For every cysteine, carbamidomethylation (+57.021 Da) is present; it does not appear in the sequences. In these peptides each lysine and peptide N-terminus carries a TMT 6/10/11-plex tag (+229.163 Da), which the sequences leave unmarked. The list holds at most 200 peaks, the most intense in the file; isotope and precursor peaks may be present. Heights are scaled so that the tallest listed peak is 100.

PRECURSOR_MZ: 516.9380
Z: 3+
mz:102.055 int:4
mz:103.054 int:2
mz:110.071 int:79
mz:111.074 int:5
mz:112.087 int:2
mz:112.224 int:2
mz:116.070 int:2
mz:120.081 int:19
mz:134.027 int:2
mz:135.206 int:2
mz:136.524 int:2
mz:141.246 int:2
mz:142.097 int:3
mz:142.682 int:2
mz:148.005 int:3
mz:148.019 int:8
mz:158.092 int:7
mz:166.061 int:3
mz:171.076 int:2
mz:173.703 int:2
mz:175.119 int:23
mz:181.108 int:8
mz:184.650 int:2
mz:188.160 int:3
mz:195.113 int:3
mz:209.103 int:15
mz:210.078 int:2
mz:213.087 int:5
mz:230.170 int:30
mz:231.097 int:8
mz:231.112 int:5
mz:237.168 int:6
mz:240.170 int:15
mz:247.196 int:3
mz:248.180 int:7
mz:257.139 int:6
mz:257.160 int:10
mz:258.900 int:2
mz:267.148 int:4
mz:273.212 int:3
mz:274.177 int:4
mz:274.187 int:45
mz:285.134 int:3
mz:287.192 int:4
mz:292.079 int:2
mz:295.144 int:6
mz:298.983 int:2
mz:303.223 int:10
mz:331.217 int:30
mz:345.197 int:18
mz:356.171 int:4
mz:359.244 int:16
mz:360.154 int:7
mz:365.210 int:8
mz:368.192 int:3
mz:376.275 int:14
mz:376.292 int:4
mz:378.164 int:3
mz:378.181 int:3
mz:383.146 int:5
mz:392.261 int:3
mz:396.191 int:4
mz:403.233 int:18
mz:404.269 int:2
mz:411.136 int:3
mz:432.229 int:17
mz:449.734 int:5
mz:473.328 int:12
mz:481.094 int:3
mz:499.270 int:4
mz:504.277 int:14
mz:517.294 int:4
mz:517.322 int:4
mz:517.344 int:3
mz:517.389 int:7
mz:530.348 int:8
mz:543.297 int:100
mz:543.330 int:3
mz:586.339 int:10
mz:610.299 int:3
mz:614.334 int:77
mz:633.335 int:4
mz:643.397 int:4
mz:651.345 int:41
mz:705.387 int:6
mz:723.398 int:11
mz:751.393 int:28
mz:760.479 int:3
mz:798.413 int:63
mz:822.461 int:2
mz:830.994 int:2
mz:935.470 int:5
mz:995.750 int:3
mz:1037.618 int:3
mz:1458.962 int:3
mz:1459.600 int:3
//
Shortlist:
  TPDAHFFTEVR	99%
Calculated monoisotopic mass: 1547.7935 Da | Mass error: -0.9 ppm | Intensity explained: 73% | Bonds covered: 9 of 10 | Order not fixed by the main ion series: P2-D3
Peaks accounted for: 175.119: y1 | 274.187: y2 | 403.233: y3 | 504.277: y4 | 651.345: y5 | 798.413: y6 | 935.470: y7 | 331.217: b1 | 543.297: b3 | 614.334: b4 | 751.393: b5 | 449.734: b6++ | 158.092: y1-NH3 | 257.160: y2-NH3 | 633.335: y5-H2O | 303.223: a1 | 586.339: a4 | 723.398: a5 | 181.108: internal-AH-CO | 209.103: internal-AH | 213.087: internal-PD | 231.097: internal-TE | 257.139: internal-HF-CO | 267.148: internal-FF-CO | 285.134: internal-HF | 295.144: internal-FF | 356.171: internal-AHF | 360.154: internal-FTE-H2O | 378.164: internal-FTE | 378.181: internal-FFT-H2O | 396.191: internal-FFT | 102.055: imm E | 110.071: imm H | 112.087: imm R-NH3 | 120.081: imm F | 230.170: tag ion | 111.074: imm H iso1

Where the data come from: Cleaved with trypsin. The spectra were recorded on Orbitrap Fusion Lumos.